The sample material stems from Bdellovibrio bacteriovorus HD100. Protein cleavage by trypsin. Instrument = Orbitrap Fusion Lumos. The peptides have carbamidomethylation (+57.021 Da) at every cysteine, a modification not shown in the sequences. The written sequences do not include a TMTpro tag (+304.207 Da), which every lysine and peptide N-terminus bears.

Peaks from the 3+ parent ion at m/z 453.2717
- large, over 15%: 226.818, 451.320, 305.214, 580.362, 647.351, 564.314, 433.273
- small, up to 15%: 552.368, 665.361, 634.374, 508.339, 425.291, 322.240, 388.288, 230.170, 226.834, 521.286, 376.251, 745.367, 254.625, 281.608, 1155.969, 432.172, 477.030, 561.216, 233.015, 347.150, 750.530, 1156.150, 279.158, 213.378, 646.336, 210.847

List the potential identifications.
AGMTLEK [99%]

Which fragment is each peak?
305.21 (whole tag) | 376.25 (b1) | 433.27 (b2) | 451.32 (y1) | 564.31 (b3) | 580.36 (y2) | 647.35 (b4-H2O) | 665.36 (b4)

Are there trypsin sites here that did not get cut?
No site was missed.